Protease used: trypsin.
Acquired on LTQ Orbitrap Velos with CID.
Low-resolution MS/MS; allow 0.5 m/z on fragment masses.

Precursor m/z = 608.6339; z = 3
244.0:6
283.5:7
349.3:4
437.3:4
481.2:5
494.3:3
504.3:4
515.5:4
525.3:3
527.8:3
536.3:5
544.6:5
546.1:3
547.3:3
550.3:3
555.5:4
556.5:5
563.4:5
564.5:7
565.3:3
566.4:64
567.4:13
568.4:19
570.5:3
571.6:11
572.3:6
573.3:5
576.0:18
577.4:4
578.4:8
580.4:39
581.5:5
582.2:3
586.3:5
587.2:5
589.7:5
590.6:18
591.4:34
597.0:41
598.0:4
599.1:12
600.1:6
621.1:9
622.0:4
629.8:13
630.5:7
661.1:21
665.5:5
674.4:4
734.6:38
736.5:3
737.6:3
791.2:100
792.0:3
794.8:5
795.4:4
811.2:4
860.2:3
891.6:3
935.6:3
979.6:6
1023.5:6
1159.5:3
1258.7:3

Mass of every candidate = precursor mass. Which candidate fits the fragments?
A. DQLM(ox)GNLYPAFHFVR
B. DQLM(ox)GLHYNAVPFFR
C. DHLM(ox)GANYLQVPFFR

Option B: DQLM(ox)GLHYNAVPFFR.

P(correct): 99%
Assignments:
* 244.0 = b2
* 504.3 = b4
* 566.4 = y4
* 567.4 = y4 isotope
* 571.6 = b10-H2O++ or b10-NH3++
* 576.0 = y9++
* 580.4 = b10++
* 621.1 = b11-H2O++
* 629.8 = b11++
* 661.1 = y11++
* 665.5 = y5
* 674.4 = b6
* 734.6 = y12++
* 736.5 = y6
* 791.2 = y13++
* 811.2 = b7
* 1159.5 = b10
* 1258.7 = b11